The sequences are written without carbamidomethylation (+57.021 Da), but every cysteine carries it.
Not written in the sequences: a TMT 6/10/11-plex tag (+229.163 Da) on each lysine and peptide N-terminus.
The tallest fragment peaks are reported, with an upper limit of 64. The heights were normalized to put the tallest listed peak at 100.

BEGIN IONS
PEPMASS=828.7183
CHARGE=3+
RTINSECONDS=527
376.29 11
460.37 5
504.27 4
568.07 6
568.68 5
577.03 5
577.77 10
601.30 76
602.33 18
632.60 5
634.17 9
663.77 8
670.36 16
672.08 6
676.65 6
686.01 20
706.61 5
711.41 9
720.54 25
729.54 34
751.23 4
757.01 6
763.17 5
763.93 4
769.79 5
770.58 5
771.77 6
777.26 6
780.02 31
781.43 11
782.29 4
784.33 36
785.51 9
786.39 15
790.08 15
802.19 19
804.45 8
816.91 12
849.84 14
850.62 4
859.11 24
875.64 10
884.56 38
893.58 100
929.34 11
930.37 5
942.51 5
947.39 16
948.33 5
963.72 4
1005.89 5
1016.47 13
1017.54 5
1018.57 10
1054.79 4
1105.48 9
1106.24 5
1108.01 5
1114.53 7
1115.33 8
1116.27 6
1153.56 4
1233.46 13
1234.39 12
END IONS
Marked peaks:
mz,ion
376.29,y1
504.27,y2
601.30,y3
1114.53,y7
460.37,b2
634.17,b4
947.39,b7
1018.57,b8
1105.48,b9
1233.46,b10
686.01,b11++
729.54,b12++
859.11,b14++
670.36,y4-H3PO4
751.23,y4-NH3
1016.47,y7-H3PO4
1153.56,y8-H3PO4
849.84,b14-H2O++
893.58,b15-H3PO4++
1005.89,b17-H3PO4++
720.54,y11-H3PO4++ or b12-H2O++
929.34,b7-H2O or y6-H3PO4
602.33,y3 isotope
948.33,b7 isotope
1017.54,y7-H3PO4 isotope
1234.39,b10 isotope
Assignment: TESSPSEASQHSMQS(ph)PQK
Chance of being right: 98%
Formula: C93[13C]8H165N26[15N]2O40PS; Error: -3.0 ppm; Explained intensity: 57%; Bond coverage: 12 of 17; Protein: Sex comb on midleg-like protein 2 (SCML2, Q9UQR0); Residues: 253-270; Organism: Homo sapiens; Measured neutral mass: 2483.133 Da; Order taken from the database: T1-E2, P5-E7, M13-Q14

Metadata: Biological source: Homo sapiens. Recorded for this sample: strain: HEK293T; material: cells; extract: phosphopeptide enrichment (Fe-NTA); fraction: 6. The proteins underwent trypsin digestion. The instrument in this experiment was Orbitrap Fusion Lumos; ions were fragmented by CID. The fragment scans are low resolution (about ±0.5 m/z).